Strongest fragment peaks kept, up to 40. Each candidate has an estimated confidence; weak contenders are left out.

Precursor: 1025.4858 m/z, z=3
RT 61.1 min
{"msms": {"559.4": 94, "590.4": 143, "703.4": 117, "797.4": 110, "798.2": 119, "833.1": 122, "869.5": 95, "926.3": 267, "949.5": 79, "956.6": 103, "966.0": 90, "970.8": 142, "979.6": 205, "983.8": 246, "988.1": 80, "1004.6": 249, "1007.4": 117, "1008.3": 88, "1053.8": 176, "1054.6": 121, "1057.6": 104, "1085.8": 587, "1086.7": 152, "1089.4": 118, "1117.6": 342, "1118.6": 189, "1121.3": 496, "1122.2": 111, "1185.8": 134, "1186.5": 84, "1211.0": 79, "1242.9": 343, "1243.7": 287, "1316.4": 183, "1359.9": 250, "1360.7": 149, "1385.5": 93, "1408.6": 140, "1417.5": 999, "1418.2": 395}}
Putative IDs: {"IQDSFNEAGFDWAGQKYPAM(ox)VLPGM(ox)AAK": "98%"}
Modifications: oxidation on M20 and oxidation on M25 | Molecular formula: C138H204N34O42S2 | Error: +1.4 ppm | Explained intensity: 65% | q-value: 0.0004 | Precursor neutral mass: 3073.436 Da | Stretches of unproven order: F5-N6, G9-F10, G14-Y17, P18-A19, M20-V21, P23-K28
Annotation: y11++ (559.4), y6+ (590.4), y7+ (703.4), y15++ (797.4), y16++ (833.1), y17++ (926.3), y9+ (949.5), b17++ (979.6), y18++ (983.8), y27+++ (988.1), b19-H2O++ (1054.6), y20++ (1085.8), y11+ (1117.6), y11+ iso1 (1118.6), y21++ (1121.3), y22++ (1185.8), b21++ (1186.5), y23++ or b22++ (1242.9), y24++ (1316.4), y25++ (1359.9), y26++ (1417.5)

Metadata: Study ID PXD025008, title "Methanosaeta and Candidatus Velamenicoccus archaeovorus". Digestion was done with trypsin. Acquisition: CID on LTQ Orbitrap Velos. Fragment tolerance: 0.5 m/z.